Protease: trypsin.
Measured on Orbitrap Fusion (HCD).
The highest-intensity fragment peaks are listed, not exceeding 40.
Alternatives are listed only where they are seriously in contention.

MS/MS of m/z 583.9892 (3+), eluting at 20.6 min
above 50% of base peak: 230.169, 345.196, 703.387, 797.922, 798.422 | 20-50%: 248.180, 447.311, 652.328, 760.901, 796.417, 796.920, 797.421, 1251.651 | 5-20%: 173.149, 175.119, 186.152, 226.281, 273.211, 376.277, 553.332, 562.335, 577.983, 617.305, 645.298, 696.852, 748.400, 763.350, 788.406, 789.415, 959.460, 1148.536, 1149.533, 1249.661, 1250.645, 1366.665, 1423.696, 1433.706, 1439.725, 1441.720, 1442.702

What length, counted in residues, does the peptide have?
It contains 10 residues.

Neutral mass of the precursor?
1748.946 Da. Working: subtract the proton mass 1.00728 from the m/z, then multiply by 3.

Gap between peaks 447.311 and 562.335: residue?
A difference of 115.024 is observed; it matches aspartate (D), residue mass 115.027.

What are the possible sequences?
{"(+229.16)-N(+0.98)GNEK(+229.16)GEDAK(+229.16)": 0.99}

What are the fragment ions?
y1 376.277
y2 447.311
y3 562.335
y5 748.400
y6^2 553.332
y9^2 703.387
b1 345.196
b4 645.298
b8^2 652.328
a4 617.305
prec-18^3 577.983
whole tag 230.169

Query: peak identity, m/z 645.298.
At m/z 645.298 the ion is b4, which denotes the first 4 residues (NGNE), charge 1+.

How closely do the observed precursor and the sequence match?
Theory gives m/z 583.9911; the error is then -3.2 ppm.